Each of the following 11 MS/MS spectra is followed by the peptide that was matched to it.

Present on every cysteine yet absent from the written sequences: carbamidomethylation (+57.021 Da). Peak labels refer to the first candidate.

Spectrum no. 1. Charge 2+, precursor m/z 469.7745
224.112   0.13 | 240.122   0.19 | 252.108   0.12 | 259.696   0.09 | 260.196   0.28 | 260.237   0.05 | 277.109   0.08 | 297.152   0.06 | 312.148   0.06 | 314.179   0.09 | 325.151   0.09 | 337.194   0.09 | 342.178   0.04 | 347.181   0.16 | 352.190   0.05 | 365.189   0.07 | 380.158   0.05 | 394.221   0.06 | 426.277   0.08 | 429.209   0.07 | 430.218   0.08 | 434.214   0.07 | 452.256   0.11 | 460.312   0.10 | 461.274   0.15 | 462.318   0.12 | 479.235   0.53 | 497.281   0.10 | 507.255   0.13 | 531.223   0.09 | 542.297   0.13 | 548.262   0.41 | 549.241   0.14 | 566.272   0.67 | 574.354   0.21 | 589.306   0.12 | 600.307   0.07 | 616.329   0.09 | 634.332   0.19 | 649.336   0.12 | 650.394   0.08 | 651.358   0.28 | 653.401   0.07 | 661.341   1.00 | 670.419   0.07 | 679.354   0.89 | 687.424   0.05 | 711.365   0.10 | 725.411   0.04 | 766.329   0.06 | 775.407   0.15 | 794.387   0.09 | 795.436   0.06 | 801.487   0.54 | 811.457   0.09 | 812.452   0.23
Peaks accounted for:
260.20,y2
460.31,y4
574.35,y5
801.49,y7
252.11,b2
365.19,b3
479.24,b4
240.12,b4(2+)
566.27,b5
679.35,b6
670.42,y6-NH3
347.18,b3-H2O
548.26,b5-H2O
549.24,b5-NH3
661.34,b6-H2O
775.41,b7-NH3
224.11,a2
337.19,a3
651.36,a6
342.18,NLN internal
429.21,NLNS internal
Proposed peptides: {"HNLNSLIK": "98%"}
Mods: none | Theoretical neutral mass: 937.5345 Da | Protein: HLA class II histocompatibility antigen, DQ alpha 1 chain (HLA-DQA1, P01909)

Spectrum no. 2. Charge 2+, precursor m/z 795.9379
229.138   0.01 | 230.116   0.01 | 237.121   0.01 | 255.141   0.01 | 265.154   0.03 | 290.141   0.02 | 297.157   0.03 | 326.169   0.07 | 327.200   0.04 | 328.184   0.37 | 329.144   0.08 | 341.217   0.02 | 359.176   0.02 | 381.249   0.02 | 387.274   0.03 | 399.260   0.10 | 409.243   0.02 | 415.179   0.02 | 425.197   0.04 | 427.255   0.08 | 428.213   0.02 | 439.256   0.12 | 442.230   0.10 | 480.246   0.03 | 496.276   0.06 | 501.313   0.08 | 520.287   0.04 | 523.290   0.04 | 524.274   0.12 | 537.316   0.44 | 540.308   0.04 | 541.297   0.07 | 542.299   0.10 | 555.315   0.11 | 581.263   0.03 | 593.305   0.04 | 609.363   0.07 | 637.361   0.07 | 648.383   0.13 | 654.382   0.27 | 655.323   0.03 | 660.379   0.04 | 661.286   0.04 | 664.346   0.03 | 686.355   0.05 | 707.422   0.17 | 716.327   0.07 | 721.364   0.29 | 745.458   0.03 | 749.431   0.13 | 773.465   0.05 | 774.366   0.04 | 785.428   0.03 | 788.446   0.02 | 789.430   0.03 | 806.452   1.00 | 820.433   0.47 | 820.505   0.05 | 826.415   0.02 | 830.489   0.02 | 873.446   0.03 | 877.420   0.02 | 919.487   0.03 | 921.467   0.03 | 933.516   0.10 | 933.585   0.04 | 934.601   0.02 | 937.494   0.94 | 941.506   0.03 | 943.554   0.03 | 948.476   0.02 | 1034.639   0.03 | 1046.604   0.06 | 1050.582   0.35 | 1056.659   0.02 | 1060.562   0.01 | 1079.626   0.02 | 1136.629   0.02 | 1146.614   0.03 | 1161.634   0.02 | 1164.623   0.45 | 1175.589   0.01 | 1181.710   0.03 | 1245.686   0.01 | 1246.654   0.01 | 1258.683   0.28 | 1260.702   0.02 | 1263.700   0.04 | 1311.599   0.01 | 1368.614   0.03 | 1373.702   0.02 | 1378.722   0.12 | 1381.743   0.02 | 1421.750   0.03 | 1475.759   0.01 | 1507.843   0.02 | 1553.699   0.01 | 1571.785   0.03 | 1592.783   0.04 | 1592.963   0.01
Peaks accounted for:
387.27,y3
501.31,y4
648.38,y5
749.43,y6
806.45,y7
937.49,y8
1050.58,y9
1164.62,y10
1263.70,y11
1378.72,y12
328.18,b3
427.26,b4
541.30,b5
654.38,b6
785.43,b7
788.45,y7-H2O
789.43,y7-NH3
919.49,y8-H2O
1146.61,y10-H2O
1245.69,y11-H2O
1246.65,y11-NH3
409.24,b4-H2O
523.29,b5-H2O
524.27,b5-NH3
637.36,b6-NH3
399.26,a4
327.20,VNL internal
329.14,DVN internal
359.18,NLM internal
442.23,LDVN internal
Proposed peptides: {"VLDVNLMGTFNVIR": "99%"}
Mods: none | Theoretical neutral mass: 1589.8599 Da | Protein: 3-hydroxyacyl-CoA dehydrogenase type-2 (HSD17B10, Q99714)

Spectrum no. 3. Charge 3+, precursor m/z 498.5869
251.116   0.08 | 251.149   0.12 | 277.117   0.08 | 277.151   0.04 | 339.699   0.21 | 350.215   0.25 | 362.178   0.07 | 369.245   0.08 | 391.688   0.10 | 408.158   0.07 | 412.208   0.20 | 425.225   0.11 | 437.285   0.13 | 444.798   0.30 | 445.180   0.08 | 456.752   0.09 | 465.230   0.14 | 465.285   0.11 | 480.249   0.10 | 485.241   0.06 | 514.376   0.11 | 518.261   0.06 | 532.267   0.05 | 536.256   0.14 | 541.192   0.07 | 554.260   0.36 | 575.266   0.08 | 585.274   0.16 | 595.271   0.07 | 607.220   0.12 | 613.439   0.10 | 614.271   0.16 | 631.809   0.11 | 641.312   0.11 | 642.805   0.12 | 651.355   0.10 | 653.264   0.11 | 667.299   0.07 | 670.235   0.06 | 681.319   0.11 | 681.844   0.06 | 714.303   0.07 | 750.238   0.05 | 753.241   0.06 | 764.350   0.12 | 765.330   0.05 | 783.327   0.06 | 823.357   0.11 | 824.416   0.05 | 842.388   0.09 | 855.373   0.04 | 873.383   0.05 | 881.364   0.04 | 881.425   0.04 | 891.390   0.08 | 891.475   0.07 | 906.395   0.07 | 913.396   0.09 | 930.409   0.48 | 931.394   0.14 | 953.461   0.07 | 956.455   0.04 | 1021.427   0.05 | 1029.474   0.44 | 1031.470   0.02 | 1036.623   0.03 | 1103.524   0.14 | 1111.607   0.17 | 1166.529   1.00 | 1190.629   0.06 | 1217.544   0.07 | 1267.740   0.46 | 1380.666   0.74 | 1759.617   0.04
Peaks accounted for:
425.23,y3
554.26,y4
873.38,y7
930.41,y8
1029.47,y9
1166.53,y10
1380.67,y12
465.29,b4
536.26,y4-H2O
855.37,y7-H2O
575.27,y10-NH3(2+)
631.81,y11-NH3(2+)
408.16,EFM internal
Proposed peptides: {"LTLHVGDGFEFMK": "99%"}
Mods: none | Theoretical neutral mass: 1492.7384 Da | Protein: Spermidine synthase (SRM, P19623)

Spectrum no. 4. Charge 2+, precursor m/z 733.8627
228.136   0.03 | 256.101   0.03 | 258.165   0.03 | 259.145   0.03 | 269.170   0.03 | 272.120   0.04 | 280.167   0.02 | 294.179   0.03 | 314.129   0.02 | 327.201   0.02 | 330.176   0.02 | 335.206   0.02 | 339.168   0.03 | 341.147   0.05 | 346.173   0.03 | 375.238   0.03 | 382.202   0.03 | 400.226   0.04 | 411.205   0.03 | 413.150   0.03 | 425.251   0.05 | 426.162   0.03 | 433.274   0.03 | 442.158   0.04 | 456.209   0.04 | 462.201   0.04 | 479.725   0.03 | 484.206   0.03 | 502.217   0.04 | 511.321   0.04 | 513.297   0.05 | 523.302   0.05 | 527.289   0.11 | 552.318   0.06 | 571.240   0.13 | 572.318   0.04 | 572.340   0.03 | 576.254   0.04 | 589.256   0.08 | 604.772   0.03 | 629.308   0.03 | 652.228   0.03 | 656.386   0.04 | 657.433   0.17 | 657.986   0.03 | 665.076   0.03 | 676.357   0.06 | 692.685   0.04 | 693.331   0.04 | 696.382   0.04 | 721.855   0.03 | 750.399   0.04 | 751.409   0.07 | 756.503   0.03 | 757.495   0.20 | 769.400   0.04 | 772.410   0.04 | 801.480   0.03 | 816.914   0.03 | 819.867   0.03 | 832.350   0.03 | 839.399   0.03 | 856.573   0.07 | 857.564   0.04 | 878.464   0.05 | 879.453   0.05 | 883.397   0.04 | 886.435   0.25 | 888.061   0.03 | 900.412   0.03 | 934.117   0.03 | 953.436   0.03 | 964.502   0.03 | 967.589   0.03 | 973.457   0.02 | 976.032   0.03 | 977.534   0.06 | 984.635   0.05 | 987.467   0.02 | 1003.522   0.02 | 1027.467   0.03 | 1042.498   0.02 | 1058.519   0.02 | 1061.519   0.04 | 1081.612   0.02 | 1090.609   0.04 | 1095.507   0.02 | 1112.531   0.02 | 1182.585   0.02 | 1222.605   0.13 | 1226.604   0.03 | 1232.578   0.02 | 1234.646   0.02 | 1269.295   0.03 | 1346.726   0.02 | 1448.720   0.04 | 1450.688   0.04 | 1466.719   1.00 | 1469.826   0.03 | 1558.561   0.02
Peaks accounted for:
294.18,y2
750.40,y6
878.46,y7
977.53,y8
676.36,y11(2+)
589.26,b5
832.35,b7
1058.52,b9
341.15,b3-H2O
1466.72,precursor
Proposed peptides: {"DKDMVQDLLDFK": "90%"}
Mods: none | Theoretical neutral mass: 1465.7123 Da | Protein: Cullin-4A (CUL4A, Q13619)

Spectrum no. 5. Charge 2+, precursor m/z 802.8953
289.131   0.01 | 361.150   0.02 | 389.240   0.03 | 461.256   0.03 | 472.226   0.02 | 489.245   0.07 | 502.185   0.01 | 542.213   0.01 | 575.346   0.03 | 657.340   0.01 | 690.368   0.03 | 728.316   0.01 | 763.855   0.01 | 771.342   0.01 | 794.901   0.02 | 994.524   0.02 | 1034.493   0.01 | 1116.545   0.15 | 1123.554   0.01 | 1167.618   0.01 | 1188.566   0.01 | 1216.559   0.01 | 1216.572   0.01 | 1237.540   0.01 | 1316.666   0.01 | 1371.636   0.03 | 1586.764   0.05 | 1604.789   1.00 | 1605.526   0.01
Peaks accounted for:
389.24,y3
575.35,y5
690.37,y6
1116.55,y10
1316.67,y12
289.13,b2
489.25,b4
657.34,b6
1216.56,b11
472.23,b4-NH3
461.26,a4
1188.57,a11
1604.79,precursor
542.21,PAEED internal
Proposed peptides: {"KCSLPAEEDSVLEK": "90%"}
Mods: only the fixed ones | Theoretical neutral mass: 1603.7763 Da | Protein: Microtubule-associated protein 4 (MAP4, P27816)

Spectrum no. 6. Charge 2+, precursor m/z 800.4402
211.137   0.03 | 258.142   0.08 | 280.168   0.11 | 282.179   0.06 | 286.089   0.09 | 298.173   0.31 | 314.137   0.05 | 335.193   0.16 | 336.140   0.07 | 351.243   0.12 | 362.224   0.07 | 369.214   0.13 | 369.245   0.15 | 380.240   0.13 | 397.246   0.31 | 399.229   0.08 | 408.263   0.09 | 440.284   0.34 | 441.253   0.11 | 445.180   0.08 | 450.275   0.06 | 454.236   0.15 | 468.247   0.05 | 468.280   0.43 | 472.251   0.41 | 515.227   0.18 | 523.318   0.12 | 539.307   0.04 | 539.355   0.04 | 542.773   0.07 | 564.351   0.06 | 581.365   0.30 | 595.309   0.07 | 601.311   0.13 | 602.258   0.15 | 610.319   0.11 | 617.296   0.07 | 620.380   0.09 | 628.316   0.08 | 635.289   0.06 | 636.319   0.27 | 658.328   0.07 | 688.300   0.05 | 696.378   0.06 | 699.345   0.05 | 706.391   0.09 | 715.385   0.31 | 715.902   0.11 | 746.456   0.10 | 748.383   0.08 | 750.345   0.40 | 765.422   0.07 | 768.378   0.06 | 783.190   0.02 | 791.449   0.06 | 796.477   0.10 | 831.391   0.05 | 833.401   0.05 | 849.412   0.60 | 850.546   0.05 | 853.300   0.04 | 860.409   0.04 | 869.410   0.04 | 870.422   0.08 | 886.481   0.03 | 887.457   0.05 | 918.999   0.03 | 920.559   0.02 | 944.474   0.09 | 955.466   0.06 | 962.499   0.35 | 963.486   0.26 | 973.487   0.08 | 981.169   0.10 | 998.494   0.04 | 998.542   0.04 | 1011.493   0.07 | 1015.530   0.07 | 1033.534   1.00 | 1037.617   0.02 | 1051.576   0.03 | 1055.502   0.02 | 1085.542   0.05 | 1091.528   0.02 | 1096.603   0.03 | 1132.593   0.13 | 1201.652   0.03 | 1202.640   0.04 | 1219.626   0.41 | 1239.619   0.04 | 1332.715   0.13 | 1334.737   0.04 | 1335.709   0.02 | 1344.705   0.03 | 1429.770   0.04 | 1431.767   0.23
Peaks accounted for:
335.19,y3
472.25,y4
750.35,y6
849.41,y7
962.50,y8
1033.53,y9
1132.59,y10
1219.63,y11
610.32,y11(2+)
1332.72,y12
1429.77,y13
715.39,y13(2+)
468.28,b5
850.55,b9
454.24,y4-H2O
617.30,y5-H2O
831.39,y7-H2O
944.47,y8-H2O
1015.53,y9-H2O
601.31,y11-H2O(2+)
706.39,y13-H2O(2+)
450.28,b5-H2O
620.38,b7-H2O
440.28,a5
791.45,precursor-H2O(2+)
397.25,VPLS internal
515.23,VDYH internal
581.37,PLSVAL internal
Proposed peptides: {"AVPLSVALVDYHSTK": "99%"}
Mods: none | Theoretical neutral mass: 1598.8668 Da | Protein: Growth arrest-specific protein 6 (GAS6, Q14393)

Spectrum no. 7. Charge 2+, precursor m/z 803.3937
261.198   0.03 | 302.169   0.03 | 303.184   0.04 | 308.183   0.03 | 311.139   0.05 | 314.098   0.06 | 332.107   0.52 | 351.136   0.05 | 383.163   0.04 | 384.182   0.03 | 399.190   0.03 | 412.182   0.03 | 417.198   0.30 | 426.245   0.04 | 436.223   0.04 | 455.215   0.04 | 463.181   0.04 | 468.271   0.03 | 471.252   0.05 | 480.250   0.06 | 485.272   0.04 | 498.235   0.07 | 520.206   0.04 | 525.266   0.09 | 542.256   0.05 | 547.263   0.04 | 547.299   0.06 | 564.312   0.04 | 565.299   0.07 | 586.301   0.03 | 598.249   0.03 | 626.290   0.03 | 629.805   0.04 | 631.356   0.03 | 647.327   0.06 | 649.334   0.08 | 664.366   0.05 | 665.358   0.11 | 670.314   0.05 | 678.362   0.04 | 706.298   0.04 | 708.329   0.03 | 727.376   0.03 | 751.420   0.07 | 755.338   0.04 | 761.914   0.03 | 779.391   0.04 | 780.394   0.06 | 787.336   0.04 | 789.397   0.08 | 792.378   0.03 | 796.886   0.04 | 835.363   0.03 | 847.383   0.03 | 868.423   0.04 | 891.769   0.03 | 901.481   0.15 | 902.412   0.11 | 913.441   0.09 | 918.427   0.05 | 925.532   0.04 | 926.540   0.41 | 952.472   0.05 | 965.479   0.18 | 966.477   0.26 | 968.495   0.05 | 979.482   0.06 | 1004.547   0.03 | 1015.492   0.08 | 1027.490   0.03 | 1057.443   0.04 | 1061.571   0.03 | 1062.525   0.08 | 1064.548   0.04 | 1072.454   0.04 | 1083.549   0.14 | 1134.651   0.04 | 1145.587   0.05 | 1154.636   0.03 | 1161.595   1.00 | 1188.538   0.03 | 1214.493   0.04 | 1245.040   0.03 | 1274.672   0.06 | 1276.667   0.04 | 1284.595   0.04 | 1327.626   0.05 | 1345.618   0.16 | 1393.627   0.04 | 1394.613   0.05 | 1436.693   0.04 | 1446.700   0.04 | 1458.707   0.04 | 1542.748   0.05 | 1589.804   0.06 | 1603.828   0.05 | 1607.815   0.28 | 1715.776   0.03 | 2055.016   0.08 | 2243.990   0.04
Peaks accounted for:
664.37,y5
779.39,y6
965.48,y7
1064.55,y8
1161.60,y9
1274.67,y10
332.11,b3
542.26,b5
314.10,b3-H2O
498.24,PVWD internal
520.21,DQEF internal
626.29,PVWDQ internal
755.34,PVWDQE internal
Proposed peptides: {"TDDIPVWDQEFLK": "99%"}
Mods: none | Theoretical neutral mass: 1604.7722 Da | Protein: S-phase kinase-associated protein 1 (SKP1, P63208)

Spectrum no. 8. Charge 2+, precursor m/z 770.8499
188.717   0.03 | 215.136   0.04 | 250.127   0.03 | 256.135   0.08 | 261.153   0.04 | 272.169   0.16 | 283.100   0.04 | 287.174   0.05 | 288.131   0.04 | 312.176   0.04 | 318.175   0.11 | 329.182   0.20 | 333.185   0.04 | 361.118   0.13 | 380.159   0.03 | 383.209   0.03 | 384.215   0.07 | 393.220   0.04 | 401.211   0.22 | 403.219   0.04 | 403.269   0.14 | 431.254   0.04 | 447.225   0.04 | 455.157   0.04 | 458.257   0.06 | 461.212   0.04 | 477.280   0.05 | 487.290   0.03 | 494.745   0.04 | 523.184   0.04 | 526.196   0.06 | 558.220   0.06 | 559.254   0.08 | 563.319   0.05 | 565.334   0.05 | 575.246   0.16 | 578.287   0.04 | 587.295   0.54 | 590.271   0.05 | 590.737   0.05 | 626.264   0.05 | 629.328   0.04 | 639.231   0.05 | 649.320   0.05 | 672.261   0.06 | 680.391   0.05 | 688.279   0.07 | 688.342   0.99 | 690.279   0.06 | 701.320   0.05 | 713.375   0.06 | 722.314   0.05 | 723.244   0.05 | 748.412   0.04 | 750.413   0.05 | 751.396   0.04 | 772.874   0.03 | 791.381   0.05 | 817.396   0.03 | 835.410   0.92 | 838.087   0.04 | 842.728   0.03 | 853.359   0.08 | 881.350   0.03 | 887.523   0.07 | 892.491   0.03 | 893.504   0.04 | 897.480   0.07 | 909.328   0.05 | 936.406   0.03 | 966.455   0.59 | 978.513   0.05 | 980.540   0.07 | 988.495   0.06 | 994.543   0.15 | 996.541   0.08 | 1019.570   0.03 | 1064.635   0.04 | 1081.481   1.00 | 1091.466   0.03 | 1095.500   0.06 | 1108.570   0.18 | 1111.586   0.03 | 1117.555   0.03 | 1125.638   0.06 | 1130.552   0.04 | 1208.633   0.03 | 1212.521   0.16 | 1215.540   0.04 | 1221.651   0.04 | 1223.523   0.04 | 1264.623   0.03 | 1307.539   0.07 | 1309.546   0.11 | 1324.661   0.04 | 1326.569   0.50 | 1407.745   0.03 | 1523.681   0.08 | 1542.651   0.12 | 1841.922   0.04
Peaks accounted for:
272.17,y2
401.21,y3
587.30,y4
688.34,y5
835.41,y6
966.46,y7
1081.48,y8
1212.52,y9
1326.57,y10
215.14,b2
329.18,b3
575.25,b5
853.36,b7
383.21,y3-H2O
817.40,y6-H2O
1309.55,y10-NH3
558.22,b5-NH3
688.28,b6-H2O
936.41,b8-H2O
361.12,NMD internal
Proposed peptides: {"TLNMDMFTWEPR": "99%"}
Mods: none | Theoretical neutral mass: 1539.6850 Da | Protein: EGF-like repeat and discoidin I-like domain-containing protein 3 (EDIL3, O43854)

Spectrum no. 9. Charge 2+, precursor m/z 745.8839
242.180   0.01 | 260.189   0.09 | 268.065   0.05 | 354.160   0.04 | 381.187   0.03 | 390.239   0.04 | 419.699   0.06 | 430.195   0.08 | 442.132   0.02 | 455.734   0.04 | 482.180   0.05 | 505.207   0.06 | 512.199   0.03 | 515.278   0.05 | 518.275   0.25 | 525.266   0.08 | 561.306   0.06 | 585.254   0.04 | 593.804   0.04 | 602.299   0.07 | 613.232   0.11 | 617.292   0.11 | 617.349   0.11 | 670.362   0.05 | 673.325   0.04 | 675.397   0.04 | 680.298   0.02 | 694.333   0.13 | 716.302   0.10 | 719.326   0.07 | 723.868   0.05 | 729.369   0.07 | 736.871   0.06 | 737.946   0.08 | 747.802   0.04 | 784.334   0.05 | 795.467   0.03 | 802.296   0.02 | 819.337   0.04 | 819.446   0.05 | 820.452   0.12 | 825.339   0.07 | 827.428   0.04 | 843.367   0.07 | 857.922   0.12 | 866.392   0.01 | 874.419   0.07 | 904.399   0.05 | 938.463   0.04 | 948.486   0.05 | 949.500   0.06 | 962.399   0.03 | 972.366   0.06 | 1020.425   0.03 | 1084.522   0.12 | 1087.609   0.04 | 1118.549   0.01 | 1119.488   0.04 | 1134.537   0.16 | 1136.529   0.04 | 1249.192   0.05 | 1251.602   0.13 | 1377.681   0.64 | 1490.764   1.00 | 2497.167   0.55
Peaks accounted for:
518.28,y4
617.35,y5
819.45,y7
948.49,y8
1134.54,y10
1377.68,y12
874.42,b8
525.27,b5-H2O
1084.52,b10-H2O
736.87,precursor-H2O(2+)
1490.76,precursor
430.20,KDGE internal
Proposed peptides: {"LKDGEETTVEEIK": "99%"}
Mods: none | Theoretical neutral mass: 1489.7512 Da | Protein: Medium-chain acyl-CoA ligase ACSF2, mitochondrial (ACSF2, Q96CM8)

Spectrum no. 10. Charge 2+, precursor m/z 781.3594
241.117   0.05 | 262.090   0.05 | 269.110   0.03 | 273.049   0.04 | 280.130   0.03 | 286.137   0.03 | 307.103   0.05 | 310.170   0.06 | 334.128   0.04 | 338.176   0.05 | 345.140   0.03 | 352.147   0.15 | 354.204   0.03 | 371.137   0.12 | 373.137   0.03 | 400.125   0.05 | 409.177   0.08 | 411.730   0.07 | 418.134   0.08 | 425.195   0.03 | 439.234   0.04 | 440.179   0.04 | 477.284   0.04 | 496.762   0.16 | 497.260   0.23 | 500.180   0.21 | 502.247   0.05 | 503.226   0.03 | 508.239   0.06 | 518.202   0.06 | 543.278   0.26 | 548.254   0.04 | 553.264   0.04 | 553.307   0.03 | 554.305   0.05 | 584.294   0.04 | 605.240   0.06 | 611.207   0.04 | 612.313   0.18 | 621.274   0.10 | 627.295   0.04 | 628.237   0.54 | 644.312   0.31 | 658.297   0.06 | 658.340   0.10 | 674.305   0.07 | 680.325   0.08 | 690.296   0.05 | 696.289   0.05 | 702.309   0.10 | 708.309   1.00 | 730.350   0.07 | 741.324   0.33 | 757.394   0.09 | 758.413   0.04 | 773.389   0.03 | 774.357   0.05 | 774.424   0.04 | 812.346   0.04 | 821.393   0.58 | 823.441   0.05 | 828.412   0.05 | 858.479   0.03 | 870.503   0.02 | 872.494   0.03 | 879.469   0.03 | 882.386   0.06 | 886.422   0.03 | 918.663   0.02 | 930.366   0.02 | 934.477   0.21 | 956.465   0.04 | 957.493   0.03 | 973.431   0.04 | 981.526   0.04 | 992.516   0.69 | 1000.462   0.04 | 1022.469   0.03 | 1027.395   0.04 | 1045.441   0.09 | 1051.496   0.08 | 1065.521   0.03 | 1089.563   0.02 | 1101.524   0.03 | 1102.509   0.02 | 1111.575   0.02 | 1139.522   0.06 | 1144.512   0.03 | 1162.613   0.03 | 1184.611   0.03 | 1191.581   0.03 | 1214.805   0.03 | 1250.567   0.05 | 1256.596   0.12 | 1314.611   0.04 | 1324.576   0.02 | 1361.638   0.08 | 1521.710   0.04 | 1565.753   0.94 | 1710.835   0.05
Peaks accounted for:
621.27,y5
708.31,y6
821.39,y7
934.48,y8
1191.58,y10
371.14,b3
500.18,b4
628.24,b5
741.32,b6
644.31,y6-CH4SO
690.30,y6-H2O
757.39,y7-CH4SO
611.21,b5-NH3
Proposed peptides: {"[-17.0265]-QVCEQLISGQM[+15.9949]NR": "99%"}
Mods: cyclisation to pyroglutamate on the N-terminus and oxidation on M11 | Theoretical neutral mass: 1560.7025 Da | Protein: Collagen alpha-1(XII) chain (COL12A1, Q99715)

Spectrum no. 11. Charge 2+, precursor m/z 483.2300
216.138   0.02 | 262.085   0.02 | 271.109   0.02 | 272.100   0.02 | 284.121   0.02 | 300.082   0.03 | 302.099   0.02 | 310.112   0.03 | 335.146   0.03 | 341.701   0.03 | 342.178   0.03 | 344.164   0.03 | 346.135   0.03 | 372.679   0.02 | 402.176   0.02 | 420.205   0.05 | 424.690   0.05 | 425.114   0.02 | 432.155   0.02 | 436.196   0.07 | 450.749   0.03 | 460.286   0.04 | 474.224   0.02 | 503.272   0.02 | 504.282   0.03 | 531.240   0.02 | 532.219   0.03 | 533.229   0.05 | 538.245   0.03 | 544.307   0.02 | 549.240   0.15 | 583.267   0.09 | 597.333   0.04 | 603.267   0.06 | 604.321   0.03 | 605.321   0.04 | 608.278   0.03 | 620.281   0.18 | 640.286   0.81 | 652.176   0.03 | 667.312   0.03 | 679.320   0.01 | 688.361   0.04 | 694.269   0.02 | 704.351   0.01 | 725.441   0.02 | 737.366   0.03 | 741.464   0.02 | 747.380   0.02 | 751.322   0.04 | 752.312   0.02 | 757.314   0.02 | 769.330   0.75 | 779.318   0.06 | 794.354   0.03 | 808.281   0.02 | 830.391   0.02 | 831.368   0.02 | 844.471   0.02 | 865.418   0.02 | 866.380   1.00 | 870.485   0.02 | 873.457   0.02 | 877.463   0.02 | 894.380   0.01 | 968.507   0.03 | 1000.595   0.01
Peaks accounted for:
335.15,y2
436.20,y3
583.27,y4
640.29,y5
769.33,y6
866.38,y7
751.32,y6-H2O
424.69,y7-H2O(2+)
474.22,precursor-H2O(2+)
262.09,TC internal
284.12,PEG internal
Proposed peptides: {"VPEGFTCR": "99%"}
Mods: only the fixed ones | Theoretical neutral mass: 964.4437 Da | Protein: Latent-transforming growth factor beta-binding protein 4 (LTBP4, Q8N2S1)

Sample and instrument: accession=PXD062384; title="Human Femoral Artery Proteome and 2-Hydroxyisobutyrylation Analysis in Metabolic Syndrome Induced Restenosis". The biological source of the sample is Homo sapiens. Proteins were subjected to digestion with trypsin. MS instrument: timsTOF Pro. Multiply charged fragments may be listed at their singly charged m/z, since the data were charge-deconvoluted.